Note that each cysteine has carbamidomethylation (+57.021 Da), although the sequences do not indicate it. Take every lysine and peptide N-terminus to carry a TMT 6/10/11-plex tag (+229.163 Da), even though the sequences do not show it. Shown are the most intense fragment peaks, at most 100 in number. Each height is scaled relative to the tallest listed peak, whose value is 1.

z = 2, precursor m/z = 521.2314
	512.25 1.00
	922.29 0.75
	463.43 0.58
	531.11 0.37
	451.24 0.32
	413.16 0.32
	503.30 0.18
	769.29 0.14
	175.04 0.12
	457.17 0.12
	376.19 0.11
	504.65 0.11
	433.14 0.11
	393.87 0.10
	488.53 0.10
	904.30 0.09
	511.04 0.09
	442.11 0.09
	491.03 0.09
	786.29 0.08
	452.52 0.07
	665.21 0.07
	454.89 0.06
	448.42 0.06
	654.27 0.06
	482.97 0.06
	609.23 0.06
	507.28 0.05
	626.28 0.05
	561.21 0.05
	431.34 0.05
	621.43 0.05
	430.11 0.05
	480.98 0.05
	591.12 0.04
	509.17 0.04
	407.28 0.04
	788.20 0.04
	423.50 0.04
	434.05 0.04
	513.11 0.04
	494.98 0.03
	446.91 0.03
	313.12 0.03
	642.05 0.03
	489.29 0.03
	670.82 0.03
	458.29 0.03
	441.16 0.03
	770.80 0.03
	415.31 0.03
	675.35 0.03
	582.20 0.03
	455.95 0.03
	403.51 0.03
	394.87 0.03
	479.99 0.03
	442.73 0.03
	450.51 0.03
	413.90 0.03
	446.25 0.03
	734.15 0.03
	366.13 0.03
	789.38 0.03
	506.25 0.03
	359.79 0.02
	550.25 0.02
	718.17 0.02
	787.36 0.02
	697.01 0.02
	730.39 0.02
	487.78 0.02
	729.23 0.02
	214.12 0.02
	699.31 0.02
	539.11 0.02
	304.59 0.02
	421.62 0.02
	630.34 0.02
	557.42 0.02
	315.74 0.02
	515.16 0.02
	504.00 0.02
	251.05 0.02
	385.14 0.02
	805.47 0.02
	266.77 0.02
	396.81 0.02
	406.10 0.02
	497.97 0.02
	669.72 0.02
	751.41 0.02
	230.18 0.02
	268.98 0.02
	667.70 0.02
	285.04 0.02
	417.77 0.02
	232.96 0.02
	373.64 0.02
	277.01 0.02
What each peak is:
y1	175.04
b3-H3PO4	413.16
b3	511.04
precursor-H2O^2+	512.25
y5	531.11
b6-H3PO4	654.27
b5	665.21
b6-H2O	734.15
b7-H3PO4	769.29
Likeliest peptide: GGS[Phospho]PGSDR 99%
Modified residues: phosphorylation on S3; Monoisotopic mass: 1040.4491 Da; Precursor error: -0.8 ppm; Protein match: Putative Polycomb group protein ASXL2 (ASXL2, Q76L83); Position in protein: 712-719; Protein's organism: Homo sapiens; Observed mass: 1040.448 Da; Order taken from the database: G1-S3, P4-G5, S6-D7

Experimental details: The specimen is from Homo sapiens. Experimental condition: material: liver biopsy; clinical group: chronic hepatitis C virus infection; treatment: before and after direct-acting antiviral therapy mixed in TMT plex. Recorded on Orbitrap Fusion. The fragment scans are low resolution (about ±0.5 m/z).